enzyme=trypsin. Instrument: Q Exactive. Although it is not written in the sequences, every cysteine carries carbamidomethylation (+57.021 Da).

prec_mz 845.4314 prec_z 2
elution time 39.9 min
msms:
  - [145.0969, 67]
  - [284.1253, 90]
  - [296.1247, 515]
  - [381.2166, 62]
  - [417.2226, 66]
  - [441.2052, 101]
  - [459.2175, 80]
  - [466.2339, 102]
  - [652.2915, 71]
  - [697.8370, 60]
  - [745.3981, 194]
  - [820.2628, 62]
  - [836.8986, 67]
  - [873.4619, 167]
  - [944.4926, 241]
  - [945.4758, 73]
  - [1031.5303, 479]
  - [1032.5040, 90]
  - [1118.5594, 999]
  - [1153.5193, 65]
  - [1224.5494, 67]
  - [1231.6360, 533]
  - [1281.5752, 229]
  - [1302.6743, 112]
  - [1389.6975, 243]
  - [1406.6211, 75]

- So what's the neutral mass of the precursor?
  (m/z − 1.00728) × 2 = 1688.848 Da.

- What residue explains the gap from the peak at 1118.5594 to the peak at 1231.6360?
  The peaks are 113.0766 apart, matching leucine or isoleucine (L/I) with residue mass 113.0841.

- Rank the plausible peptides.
  - TAQSALSSAQSQLGNAR (99%)

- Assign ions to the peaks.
  417.2226 y4, 745.3981 y7 +SQL, 873.4619 y8 +Q, 944.4926 y9 +A, 1031.5303 y10 +S, 1118.5594 y11 +S, 1231.6360 y12 +L, 1302.6743 y13 +A, 1389.6975 y14 +S, 459.2175 b5, 945.4758 b10, 1032.5040 b11 +S, 284.1253 b3-NH3, 441.2052 b5-H2O, 145.0969 a2

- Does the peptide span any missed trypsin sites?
  There are none.

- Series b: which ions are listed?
  b5, b10 and b11.

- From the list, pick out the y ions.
  y4, y7, y8, y9, y10, y11, y12, y13 and y14.

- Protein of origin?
  HlyD family secretion protein (BruAb2_0317, Q579D4), residues 154 to 170.